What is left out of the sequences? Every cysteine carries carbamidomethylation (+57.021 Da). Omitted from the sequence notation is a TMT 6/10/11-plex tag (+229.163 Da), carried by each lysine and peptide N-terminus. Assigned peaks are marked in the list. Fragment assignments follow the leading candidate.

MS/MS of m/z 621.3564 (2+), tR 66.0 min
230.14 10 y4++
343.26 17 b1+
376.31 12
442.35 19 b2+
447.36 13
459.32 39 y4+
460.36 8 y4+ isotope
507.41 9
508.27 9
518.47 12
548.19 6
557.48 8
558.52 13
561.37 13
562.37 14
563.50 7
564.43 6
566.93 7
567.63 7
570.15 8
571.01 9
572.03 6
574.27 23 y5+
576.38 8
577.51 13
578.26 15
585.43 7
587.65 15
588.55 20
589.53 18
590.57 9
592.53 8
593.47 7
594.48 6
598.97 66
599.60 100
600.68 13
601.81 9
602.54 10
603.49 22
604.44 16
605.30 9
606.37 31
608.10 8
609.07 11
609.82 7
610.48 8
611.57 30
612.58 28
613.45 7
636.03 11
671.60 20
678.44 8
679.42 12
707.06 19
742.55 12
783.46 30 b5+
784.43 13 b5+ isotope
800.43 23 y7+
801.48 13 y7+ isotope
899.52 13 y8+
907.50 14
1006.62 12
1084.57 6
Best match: IVPEDLNGR
Probability: 95%
Modifications: only the fixed ones; Calculated monoisotopic mass: 1240.6978 Da; Error: +0.3 ppm; Order taken from the database: P3-E4, L6-R9

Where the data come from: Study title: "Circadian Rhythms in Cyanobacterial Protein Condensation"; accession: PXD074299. Derived from Synechococcus elongatus PCC 7942 = FACHB-805. Sample conditions: strain: PCC 7942; time: dawn; extract: insoluble pellet fraction. Proteolytic enzyme: trypsin. Which instrument and fragmentation? Orbitrap Fusion Lumos and CID. Fragment m/z values are accurate only to about 0.5.